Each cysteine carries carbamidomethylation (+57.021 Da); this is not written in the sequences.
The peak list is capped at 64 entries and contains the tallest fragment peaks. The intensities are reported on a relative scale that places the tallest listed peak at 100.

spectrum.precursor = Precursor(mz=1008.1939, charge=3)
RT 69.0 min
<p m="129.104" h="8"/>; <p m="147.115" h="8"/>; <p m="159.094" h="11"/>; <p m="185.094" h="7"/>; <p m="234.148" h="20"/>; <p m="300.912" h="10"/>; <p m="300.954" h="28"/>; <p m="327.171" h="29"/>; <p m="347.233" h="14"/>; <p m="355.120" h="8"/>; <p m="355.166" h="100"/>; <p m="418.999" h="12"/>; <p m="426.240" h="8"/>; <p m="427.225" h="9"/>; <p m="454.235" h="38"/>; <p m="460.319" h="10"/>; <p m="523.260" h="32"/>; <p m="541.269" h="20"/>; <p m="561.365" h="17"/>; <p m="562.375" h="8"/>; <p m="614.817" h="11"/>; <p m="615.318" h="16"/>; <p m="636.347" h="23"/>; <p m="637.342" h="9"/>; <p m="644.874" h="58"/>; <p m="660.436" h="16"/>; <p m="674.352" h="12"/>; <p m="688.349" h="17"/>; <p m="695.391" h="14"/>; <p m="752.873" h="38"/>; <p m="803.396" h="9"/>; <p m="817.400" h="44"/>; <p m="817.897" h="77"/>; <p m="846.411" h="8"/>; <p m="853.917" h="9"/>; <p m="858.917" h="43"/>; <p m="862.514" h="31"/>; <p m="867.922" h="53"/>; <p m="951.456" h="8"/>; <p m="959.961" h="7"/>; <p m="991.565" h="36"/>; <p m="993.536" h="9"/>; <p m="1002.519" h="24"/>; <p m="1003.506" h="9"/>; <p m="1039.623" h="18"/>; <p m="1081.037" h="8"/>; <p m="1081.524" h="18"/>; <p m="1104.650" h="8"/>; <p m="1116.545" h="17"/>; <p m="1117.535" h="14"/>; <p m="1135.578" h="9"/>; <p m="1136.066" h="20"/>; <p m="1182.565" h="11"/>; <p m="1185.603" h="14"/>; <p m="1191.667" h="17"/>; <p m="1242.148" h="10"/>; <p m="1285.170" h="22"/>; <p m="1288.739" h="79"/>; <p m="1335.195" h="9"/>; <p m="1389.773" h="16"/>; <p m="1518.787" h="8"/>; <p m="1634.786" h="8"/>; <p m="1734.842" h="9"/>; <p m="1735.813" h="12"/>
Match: SN[-17.0265]GLVSLVSHHNFEETPSLEAMVTLLSK, 0.70
Observed mass: 3021.560 Da
Marked peaks: y1-H2O at 129.104, y1 at 147.115, PS internal at 185.094, y2 at 234.148, a4 at 327.171, y3 at 347.233, b4 at 355.166, a5 at 426.240, PSLE internal at 427.225, b5 at 454.235, y4 at 460.319, b6-H2O at 523.260, b6 at 541.269, y5 at 561.365, b12++ at 614.817, b12++ isotope at 615.318, b7-H2O at 636.347, y12++ at 644.874, y6 at 660.436, b13++ at 688.349, y13++ at 695.391, b14++ at 752.873, b15++ at 817.400, b15++ isotope at 817.897, b16-H2O++ at 858.917, y8 at 862.514, b16++ at 867.922, b18-NH3++ at 951.456, b18++ at 959.961, y9 at 991.565, parent-NH3+++ at 1002.519, b20++ at 1081.037, y10 at 1104.650, b21++ at 1116.545, y20++ at 1135.578, y11 at 1191.667, y23++ at 1285.170, y12 at 1288.739, y13 at 1389.773, b16 at 1734.842

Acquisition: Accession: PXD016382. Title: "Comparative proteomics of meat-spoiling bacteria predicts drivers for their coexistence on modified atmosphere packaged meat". The digestion used trypsin. Note that the data were acquired on Q Exactive HF-X with HCD fragmentation.